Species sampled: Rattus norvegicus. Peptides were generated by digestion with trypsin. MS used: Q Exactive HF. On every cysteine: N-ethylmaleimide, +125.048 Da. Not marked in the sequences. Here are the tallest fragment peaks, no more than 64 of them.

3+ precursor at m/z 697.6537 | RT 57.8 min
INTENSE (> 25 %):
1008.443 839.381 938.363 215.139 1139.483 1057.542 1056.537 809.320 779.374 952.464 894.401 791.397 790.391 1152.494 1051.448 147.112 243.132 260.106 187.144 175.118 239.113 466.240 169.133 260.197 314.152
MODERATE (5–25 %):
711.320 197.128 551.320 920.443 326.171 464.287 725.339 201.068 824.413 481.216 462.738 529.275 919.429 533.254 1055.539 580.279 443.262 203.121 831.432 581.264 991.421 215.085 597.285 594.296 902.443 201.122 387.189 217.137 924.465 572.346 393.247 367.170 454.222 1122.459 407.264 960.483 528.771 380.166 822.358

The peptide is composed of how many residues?
18 amino acid residues.

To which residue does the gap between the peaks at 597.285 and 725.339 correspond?
Between the peaks lies a gap of 128.054, matching glutamine (Q), for which the residue mass is 128.059.

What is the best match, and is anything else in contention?
GAMVTHQNIMNDCSGFIK
Posterior probability: 99%

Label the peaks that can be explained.
| m/z | ion |
|---|---|
| 1008.443 | y8 |
| 839.381 | b8 |
| 1139.483 | y9 |
| 779.374 | y6 |
| 952.464 | b9 |
| 894.401 | y7 |
| 147.112 | y1 |
| 260.106 | b3 |
| 260.197 | y2 |
| 551.320 | y5 |
| 464.287 | y4 |
| 725.339 | b7 |
| 481.216 | THQN internal |
| 533.254 | b10-H2O++ |
| 991.421 | y8-NH3 |
| 597.285 | b6 |
| 924.465 | a9 |
| 367.170 | THQ internal |
| 1122.459 | y9-NH3 |
| 407.264 | y3 |
| 380.166 | HQN internal |
| 822.358 | b8-NH3 |
Looks chimeric with: ELTLECDYQR (2+), giving y1 175.118, b2 243.132, y3 466.240, y4 581.264, y5 809.320, y6 938.363, y7 1051.448, y8 1152.494